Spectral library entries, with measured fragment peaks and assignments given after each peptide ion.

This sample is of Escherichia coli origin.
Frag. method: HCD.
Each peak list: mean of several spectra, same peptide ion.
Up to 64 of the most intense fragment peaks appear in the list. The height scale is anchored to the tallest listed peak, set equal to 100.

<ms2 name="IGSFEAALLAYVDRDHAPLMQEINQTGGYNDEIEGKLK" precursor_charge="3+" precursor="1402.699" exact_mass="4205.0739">
<x>6.000 22.000 445.313 563.245 574.358 658.317 676.330 687.440 771.402 789.415 816.485 879.943 901.458 902.491 915.464 973.527 1020.530 1045.549 1086.049 1150.079 1180.576 1189.097 1214.608 1224.615 1225.096 1265.626 1271.145 1293.129 1322.660 1328.152 1346.645 1350.659 1354.315 1365.662 1391.338 1392.687 1394.172 1396.684 1397.015 1423.707 1428.698 1443.204 1486.700 1535.727 1617.262 1621.821 1644.271 1652.776 1665.808 1696.289 1700.813 1709.318 1758.865 1760.837 1765.858 1778.886 1801.379 1801.898 1817.853 1829.926 1836.885 1881.877 1901.910 2377.135</x>
<intensity>2.32 2.52 55.44 22.73 28.76 21.21 47.80 19.42 18.27 40.81 49.50 17.49 15.38 22.40 42.17 17.12 31.57 20.11 21.28 23.67 20.92 75.27 47.92 30.22 28.35 22.17 31.01 20.82 61.43 20.40 16.40 16.35 25.35 17.61 16.73 48.71 24.58 28.18 81.09 54.45 36.95 21.03 20.74 27.10 25.58 37.82 16.80 44.76 60.60 29.43 18.60 32.94 48.88 35.12 22.32 27.37 17.26 48.42 18.18 100.00 15.77 27.45 16.43 19.85</intensity>
<assignment>"" "" "y4" "" "y5" "b7-H2O" "b7" "y6" "b8-H2O" "b8" "y7" "b16++" "" "b9" "b17++" "b10" "b19++" "y9" "b20++" "b21++" "y21-NH3++" "y21++" "b22++" "y22++" "y22++ isotope" "y11" "b23++" "y23++" "y12" "b24++" "" "b13" "" "" "" "" "" "precursor-H2O+++" "precursor-NH3+++" "y13" "y25++" "" "" "y27++" "y28++" "b15" "y29-NH3++" "y29++" "y15" "" "y30-NH3++" "y30++" "b16" "y16-H2O" "y31++" "y16" "y32++" "a17" "" "b17" "y33++" "" "" "y21"</assignment>
</ms2>
Estimated probability: 0.99